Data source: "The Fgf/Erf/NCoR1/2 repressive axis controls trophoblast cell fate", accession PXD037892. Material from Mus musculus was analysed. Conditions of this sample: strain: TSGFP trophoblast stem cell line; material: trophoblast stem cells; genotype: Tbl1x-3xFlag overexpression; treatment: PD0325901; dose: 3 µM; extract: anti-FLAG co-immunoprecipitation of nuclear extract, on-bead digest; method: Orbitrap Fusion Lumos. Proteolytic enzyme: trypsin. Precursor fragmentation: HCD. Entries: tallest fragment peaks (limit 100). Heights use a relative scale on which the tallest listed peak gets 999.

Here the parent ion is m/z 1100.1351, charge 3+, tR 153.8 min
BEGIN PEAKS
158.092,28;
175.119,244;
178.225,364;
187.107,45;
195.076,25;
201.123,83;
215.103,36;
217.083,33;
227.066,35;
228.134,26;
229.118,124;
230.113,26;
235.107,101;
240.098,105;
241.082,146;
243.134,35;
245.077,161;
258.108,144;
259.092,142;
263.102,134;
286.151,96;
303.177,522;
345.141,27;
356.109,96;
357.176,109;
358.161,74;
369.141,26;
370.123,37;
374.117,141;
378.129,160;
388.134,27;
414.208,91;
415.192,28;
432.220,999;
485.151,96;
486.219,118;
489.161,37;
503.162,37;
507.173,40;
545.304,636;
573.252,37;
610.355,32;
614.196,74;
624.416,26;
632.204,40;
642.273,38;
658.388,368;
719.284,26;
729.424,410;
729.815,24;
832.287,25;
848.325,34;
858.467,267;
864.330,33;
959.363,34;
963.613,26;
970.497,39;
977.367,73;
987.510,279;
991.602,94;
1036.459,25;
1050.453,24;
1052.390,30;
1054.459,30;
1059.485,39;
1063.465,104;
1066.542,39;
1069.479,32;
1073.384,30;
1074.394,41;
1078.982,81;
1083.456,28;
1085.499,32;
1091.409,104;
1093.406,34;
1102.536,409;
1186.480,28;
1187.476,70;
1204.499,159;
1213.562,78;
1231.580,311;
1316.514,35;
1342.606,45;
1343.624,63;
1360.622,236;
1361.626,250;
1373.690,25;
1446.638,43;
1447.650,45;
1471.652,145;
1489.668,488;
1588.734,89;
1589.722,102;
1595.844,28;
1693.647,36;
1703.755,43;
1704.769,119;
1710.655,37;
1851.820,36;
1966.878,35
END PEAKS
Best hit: VEQESSSDDNLEDFDVEEEDEEALIEQR (high, 99%)
Modifications: none
Chemical formula: C134H204N34O63
Theoretical neutral mass: 3297.3804 Da
Mass error: +0.9 ppm
Intensity explained: 81%
Bonds covered: 21 of 27
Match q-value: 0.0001
Order not shown by the fragments: V1-E2, S6-D9, E12-F14
Ions assigned: y3 = 432.220, y4 = 545.304, y2 = 303.177, y12 = 1489.668, y6 = 729.424, y9 = 1102.536, y5 = 658.388, y10 = 1231.580, y8 = 987.510, y7 = 858.467, y11 isotope = 1361.626, y1 = 175.119, y11 = 1360.622, internal ED = 245.077, internal DFD = 378.129, b11 = 1204.499, internal EE-H2O = 241.082, y12-H2O = 1471.652, internal EQ = 258.108, internal EE = 259.092, internal EED = 374.117, internal DF = 263.102, b2 = 229.118, b4 = 486.219, b3 = 357.176, internal EQ-H2O = 240.098, b10 = 1091.409, internal DF-CO = 235.107, y2-NH3 = 286.151, internal EED-H2O = 356.109, y3-H2O = 414.208, y13 = 1588.734, a2 = 201.123, y10-H2O = 1213.562, internal LED = 358.161, b9 = 977.367, b11-NH3 = 1187.476, internal DV-CO = 187.107, y11-H2O = 1342.606, y14 = 1703.755, b10-NH3 = 1074.394, internal EDFD = 507.173, b6-H2O = 642.273, b5 = 573.252, internal EEE-H2O = 370.123, b15 = 1710.655, internal EEED = 503.162, b15-NH3 = 1693.647, internal DV = 215.103, internal ED-H2O = 227.066, internal LE = 243.134, b12-NH3 = 1316.514, b9-H2O = 959.363, internal ES = 217.083, b11-H2O = 1186.480, y3-NH3 = 415.192, y1-NH3 = 158.092, internal QES = 345.141, internal EEE = 388.134, internal EQ-CO = 230.113, internal NL = 228.134